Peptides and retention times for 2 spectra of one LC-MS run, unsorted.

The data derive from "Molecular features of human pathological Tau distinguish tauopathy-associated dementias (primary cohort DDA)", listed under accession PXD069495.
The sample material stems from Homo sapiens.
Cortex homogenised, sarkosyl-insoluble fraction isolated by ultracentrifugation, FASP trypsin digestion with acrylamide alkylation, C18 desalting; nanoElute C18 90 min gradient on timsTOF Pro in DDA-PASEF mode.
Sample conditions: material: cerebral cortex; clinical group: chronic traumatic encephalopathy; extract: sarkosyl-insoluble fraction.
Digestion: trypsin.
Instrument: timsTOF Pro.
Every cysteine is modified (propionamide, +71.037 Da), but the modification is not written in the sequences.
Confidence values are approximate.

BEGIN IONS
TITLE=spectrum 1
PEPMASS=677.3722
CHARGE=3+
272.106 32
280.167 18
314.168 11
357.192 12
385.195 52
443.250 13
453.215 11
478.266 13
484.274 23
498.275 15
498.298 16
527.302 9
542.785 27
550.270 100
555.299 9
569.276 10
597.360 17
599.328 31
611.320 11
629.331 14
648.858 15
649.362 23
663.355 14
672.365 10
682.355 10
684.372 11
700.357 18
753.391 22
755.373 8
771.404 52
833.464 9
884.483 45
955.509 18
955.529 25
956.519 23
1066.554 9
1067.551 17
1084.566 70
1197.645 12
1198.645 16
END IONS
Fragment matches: 272.106: int(PC) | 453.215: y3 | 498.275: int(LPCL) | 550.270: y4 | 611.320: b7-H2O | 629.331: b7 | 663.355: y5 | 672.365: a8 | 682.355: b8-H2O | 700.357: b8 | 753.391: b9-H2O | 771.404: b9 | 833.464: y7 | 884.483: b10 | 955.529: b11 | 1066.554: b12-H2O | 1067.551: b12-NH3 | 1084.566: b12 | 1197.645: b13 | 1198.645: b13 isotope
First choice: LGSGSVQAALAELVALPCLF
Conf.: firm, 99%
Other contenders: n/a
Retention time: 105.2 min

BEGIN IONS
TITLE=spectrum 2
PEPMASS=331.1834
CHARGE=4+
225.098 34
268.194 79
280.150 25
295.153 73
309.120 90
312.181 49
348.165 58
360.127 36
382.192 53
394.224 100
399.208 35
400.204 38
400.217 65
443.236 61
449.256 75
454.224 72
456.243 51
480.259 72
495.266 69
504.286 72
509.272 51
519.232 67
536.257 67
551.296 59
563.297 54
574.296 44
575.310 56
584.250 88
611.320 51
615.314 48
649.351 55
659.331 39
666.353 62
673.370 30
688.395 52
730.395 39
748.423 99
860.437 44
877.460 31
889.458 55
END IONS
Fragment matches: 295.153: y2-NH3 | 312.181: y2 | 399.208: y3 | 574.296: b5 | 649.351: y5 | 673.370: b6 | 748.423: y6 | 860.437: y7-NH3 | 877.460: y7
First choice: PPIHEVIHSHR
Conf.: firm, 99%
Other contenders: n/a
Retention time: 22.7 min